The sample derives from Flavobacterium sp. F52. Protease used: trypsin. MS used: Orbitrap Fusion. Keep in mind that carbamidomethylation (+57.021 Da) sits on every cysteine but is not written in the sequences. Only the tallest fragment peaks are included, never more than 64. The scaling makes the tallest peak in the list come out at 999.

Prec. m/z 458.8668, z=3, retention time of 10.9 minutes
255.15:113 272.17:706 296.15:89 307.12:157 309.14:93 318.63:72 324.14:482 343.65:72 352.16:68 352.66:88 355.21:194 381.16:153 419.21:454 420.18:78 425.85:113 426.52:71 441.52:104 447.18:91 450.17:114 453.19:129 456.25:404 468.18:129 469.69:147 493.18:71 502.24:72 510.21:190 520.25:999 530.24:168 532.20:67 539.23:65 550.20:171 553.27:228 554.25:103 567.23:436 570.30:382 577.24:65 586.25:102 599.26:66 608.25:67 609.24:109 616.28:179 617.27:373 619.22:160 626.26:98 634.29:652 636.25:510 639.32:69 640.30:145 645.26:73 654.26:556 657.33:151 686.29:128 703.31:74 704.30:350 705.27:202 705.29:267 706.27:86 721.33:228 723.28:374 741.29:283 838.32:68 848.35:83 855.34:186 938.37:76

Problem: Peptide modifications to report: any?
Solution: Yes. To report: oxidation on M10.

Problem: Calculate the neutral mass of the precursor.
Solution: Result 1373.579 Da; calc: (m/z − 1.00728) × 3.

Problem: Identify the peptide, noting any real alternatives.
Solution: WHGEGSSNTM(ox)PR [confident]

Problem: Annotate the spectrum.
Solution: 272.17 y2 +PR; 419.21 y3 +M(ox); 520.25 y4 +T; 634.29 y5 +N; 721.33 y6 +S; 324.14 b2 +WH; 381.16 b3 +G; 510.21 b4 +E; 567.23 b5 +G; 654.26 b6 +S; 741.29 b7 +S; 855.34 b8 +N; 255.15 y2-NH3; 355.21 y3-CH4SO; 456.25 y4-CH4SO; 502.24 y4-H2O; 570.30 y5-CH4SO; 616.28 y5-H2O; 617.27 y5-NH3; 309.14 y5-NH3++; 657.33 y6-CH4SO; 703.31 y6-H2O; 704.30 y6-NH3; 352.16 y6-H2O++; 352.66 y6-NH3++; 848.35 y8-NH3; 636.25 b6-H2O; 318.63 b6-H2O++; 723.28 b7-H2O; 938.37 b9-H2O; 469.69 b9-H2O++; 296.15 a2; 539.23 a5; 626.26 a6; 453.19 parent-NH3+++

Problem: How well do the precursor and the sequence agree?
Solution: theoretical_mz=458.8667; error=+0.2 ppm.